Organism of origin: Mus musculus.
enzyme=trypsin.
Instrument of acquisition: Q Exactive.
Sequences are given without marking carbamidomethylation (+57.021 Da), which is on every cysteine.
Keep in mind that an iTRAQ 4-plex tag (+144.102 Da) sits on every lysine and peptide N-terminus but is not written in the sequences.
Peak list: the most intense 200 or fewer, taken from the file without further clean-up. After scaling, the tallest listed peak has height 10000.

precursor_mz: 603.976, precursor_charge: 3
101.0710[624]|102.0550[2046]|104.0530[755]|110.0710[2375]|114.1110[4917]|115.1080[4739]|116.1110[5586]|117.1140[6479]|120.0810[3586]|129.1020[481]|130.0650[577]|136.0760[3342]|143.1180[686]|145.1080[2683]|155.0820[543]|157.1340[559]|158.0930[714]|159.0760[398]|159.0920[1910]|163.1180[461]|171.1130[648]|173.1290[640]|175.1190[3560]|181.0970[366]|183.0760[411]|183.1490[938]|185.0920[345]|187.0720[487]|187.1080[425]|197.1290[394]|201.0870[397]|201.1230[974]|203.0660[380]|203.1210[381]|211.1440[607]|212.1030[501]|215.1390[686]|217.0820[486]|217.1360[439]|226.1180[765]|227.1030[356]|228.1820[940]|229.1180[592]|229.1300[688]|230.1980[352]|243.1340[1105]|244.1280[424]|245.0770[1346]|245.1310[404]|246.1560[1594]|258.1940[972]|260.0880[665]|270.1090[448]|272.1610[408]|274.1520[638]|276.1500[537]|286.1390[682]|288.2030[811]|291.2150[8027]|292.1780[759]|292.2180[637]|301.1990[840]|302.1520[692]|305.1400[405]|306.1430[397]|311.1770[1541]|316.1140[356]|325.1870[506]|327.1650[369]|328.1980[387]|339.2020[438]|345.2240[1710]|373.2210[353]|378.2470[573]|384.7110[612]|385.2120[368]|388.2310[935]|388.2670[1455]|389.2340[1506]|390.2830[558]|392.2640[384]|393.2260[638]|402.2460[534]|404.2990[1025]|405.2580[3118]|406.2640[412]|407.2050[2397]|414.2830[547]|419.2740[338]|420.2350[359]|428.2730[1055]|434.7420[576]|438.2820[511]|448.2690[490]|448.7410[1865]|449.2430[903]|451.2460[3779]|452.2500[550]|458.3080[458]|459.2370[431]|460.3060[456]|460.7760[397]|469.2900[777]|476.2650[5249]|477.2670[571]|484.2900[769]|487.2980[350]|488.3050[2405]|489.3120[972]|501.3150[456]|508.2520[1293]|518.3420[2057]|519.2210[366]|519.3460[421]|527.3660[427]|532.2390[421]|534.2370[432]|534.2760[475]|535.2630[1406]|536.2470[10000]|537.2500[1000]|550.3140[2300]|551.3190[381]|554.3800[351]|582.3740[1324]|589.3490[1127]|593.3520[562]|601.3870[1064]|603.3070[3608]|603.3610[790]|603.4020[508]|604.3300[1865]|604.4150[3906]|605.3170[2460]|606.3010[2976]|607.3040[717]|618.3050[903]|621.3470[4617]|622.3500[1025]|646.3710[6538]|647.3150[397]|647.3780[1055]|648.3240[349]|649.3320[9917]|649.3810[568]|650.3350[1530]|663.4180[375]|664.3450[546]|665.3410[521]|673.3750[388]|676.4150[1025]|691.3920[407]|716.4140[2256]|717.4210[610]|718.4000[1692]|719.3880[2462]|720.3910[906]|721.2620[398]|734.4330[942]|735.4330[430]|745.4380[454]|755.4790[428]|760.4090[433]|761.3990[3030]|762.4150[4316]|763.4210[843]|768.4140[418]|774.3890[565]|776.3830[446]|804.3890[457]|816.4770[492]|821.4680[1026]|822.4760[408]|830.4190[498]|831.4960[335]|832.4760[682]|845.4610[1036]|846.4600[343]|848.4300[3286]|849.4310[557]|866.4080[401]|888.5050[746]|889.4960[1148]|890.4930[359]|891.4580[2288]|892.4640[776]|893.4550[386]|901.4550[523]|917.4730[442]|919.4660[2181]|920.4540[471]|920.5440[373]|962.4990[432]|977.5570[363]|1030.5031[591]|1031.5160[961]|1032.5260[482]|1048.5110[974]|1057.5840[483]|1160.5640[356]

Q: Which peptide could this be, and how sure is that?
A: FDEILEASDGIMVAR [99%]

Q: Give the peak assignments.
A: E immonium = 102.0550, M immonium = 104.0530, reporter ion = 114.1110, reporter ion = 115.1080, reporter ion = 116.1110, reporter ion = 117.1140, F immonium = 120.0810, int. GI-CO = 143.1180, cleaved tag = 145.1080, y(1)-NH3 = 158.0930, int. AS = 159.0760, int. GI = 171.1130, y(1) = 175.1190, int. EA-H2O = 183.0760, int. EA = 201.0870, int. SD = 203.0660, int. EI-CO = 215.1390, int. DE-CO = 217.0820, int. IM-CO = 217.1360, y(2)-NH3 = 229.1300, int. EI = 243.1340, int. DE = 245.0770, int. IM = 245.1310, y(2) = 246.1560, int. SDG = 260.0880, int. DGI = 286.1390, b(1) = 292.1780, int. GIM = 302.1520, y(3)-NH3 = 328.1980, y(3) = 345.2240, b(2) = 407.2050, y(4)-NH3 = 459.2370, y(4) = 476.2650, y(4) iso1 = 477.2670, a(3) = 508.2520, b(3) = 536.2470, b(3) iso1 = 537.2500, y(5) = 589.3490, y(6) = 646.3710, y(6) iso1 = 647.3780, b(4) = 649.3320, b(4) iso1 = 650.3350, y(7) = 761.3990, b(5) = 762.4150, b(5) iso1 = 763.4210, y(8)-H2O = 830.4190, y(8) = 848.4300, y(8) iso1 = 849.4310, b(6) = 891.4580, b(6) iso1 = 892.4640, y(9)-H2O = 901.4550, y(9) = 919.4660, b(7) = 962.4990, y(10)-H2O = 1030.5031, b(8)-H2O = 1031.5160, b(8)-H2O iso1 = 1032.5260, y(10) = 1048.5110

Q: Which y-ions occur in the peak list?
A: y1, y2, y3, y4, y5, y6, y7, y8, y9 and y10.